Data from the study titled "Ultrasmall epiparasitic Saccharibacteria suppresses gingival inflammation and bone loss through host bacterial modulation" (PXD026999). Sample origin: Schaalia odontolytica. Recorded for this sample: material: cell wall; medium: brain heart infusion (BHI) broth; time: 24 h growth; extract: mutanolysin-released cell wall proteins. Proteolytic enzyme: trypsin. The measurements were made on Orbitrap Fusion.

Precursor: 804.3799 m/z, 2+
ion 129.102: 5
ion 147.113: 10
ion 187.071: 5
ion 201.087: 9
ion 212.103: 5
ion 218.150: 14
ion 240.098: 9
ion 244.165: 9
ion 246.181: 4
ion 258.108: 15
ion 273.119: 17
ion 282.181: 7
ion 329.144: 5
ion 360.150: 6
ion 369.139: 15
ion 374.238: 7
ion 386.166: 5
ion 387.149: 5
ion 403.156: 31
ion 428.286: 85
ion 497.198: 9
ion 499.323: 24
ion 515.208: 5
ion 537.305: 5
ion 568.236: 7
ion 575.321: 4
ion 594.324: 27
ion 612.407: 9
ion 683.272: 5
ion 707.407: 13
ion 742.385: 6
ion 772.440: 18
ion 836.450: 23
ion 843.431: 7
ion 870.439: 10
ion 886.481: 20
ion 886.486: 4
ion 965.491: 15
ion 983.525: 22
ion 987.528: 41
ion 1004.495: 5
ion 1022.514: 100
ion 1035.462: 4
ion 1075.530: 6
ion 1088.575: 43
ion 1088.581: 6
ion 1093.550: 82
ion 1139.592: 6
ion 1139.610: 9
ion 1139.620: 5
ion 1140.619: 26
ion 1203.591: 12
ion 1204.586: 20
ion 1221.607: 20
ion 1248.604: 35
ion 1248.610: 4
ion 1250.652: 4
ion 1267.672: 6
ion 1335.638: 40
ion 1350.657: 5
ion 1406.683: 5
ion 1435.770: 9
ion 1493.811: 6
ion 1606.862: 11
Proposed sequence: EGAEQAGEELGYQVK
ID confidence: 99%
PTMs: none | Elemental formula: C68H106N18O27 | Calculated mass: 1606.7475 Da | Precursor mass error: -1.4 ppm | Bond coverage: 13 of 14
Labelled peaks:
ion 129.102: 5 [y1-H2O]
ion 147.113: 10 [y1]
ion 187.071: 5 [b2]
ion 201.087: 9 [int(AE)]
ion 212.103: 5 [n/a]
ion 218.150: 14 [n/a]
ion 240.098: 9 [b3-H2O]
ion 244.165: 9 [n/a]
ion 246.181: 4 [y2]
ion 258.108: 15 [b3]
ion 273.119: 17 [n/a]
ion 282.181: 7 [n/a]
ion 329.144: 5 [int(AEQ)]
ion 360.150: 6 [n/a]
ion 369.139: 15 [b4-H2O]
ion 374.238: 7 [y3]
ion 386.166: 5 [int(GAEQ)]
ion 387.149: 5 [b4]
ion 403.156: 31 [n/a]
ion 428.286: 85 [n/a]
ion 497.198: 9 [b5-H2O]
ion 499.323: 24 [n/a]
ion 515.208: 5 [b5]
ion 537.305: 5 [y4]
ion 568.236: 7 [b6-H2O]
ion 575.321: 4 [n/a]
ion 594.324: 27 [y5]
ion 612.407: 9 [n/a]
ion 683.272: 5 [n/a]
ion 707.407: 13 [y6]
ion 742.385: 6 [n/a]
ion 772.440: 18 [n/a]
ion 836.450: 23 [y7]
ion 843.431: 7 [n/a]
ion 870.439: 10 [n/a]
ion 886.481: 20 [n/a]
ion 886.486: 4 [n/a]
ion 965.491: 15 [y8]
ion 983.525: 22 [n/a]
ion 987.528: 41 [n/a]
ion 1004.495: 5 [y9-H2O]
ion 1022.514: 100 [y9]
ion 1035.462: 4 [n/a]
ion 1075.530: 6 [y10-H2O]
ion 1088.575: 43 [n/a]
ion 1088.581: 6 [n/a]
ion 1093.550: 82 [y10]
ion 1139.592: 6 [n/a]
ion 1139.610: 9 [n/a]
ion 1139.620: 5 [n/a]
ion 1140.619: 26 [n/a]
ion 1203.591: 12 [y11-H2O]
ion 1204.586: 20 [y11-NH3]
ion 1221.607: 20 [y11]
ion 1248.604: 35 [n/a]
ion 1248.610: 4 [n/a]
ion 1250.652: 4 [n/a]
ion 1267.672: 6 [n/a]
ion 1335.638: 40 [n/a]
ion 1350.657: 5 [y12]
ion 1406.683: 5 [n/a]
ion 1435.770: 9 [n/a]
ion 1493.811: 6 [n/a]
ion 1606.862: 11 [n/a]